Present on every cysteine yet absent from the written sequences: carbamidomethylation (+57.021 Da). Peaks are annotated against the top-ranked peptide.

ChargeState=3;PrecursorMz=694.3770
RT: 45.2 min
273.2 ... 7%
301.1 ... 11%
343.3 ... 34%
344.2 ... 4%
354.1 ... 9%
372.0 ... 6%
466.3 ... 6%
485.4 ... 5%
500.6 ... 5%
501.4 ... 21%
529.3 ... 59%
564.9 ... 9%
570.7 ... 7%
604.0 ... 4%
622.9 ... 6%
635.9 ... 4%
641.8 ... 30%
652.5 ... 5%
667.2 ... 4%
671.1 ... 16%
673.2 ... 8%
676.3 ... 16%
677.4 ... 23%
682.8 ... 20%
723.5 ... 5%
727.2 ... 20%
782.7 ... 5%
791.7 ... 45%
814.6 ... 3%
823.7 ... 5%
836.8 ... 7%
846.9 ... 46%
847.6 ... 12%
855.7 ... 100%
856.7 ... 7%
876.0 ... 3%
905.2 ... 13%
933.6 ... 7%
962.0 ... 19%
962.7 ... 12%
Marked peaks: b4 at 273.2, b5-H2O at 354.1, b5 at 372.0, y16^3 at 570.7, y19^3 at 641.8, y6 at 652.5, b14-H2O^2 or y20^3 at 671.1, y13^2 at 677.4, y7 at 723.5, y14^2 at 727.2, y15^2 at 791.7, y16^2 at 855.7, b18^2 at 876.0, y17^2 at 905.2, y18^2 at 933.6, y19^2 at 962.0
Peptide matches:
1. ASGGVQEVM[+15.9949]DLAAIAHLAAIK	99%
PTMs: oxidation on M9
Elemental formula: C90H153N25O29S
Monoisotopic mass: 2080.0987 Da
Precursor error: +5.0 ppm
Matched intensity: 50%
Bond coverage: 10 of 20
Cleavage: one end was not made by the enzyme
Order not shown by the fragments: A1-S2, M9-I14, H16-A18, A19-K21

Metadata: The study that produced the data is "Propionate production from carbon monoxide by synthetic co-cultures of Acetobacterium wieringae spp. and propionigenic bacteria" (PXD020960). Species in the dataset: Acetobacterium wieringae and Anaerotignum neopropionicum DSM 3847. The sample: strain: Acetobacterium wieringae strain JM + Anaerotignum neopropionicum DSM 3847; material: cell pellet; treatment: carbon monoxide with 20 mM acetate; medium: basal medium with 1 mM formate, 0.1 g/L yeast extract, 20 mM acetate, CO/N2/CO2 (50:30:20) headspace; time: day 4; extract: SDS lysate, in-gel trypsin digest; fraction: gel slice 1. Digestion enzyme: trypsin. Data were collected with CID fragmentation on LTQ Orbitrap. Fragment m/z values are accurate only to about 0.5.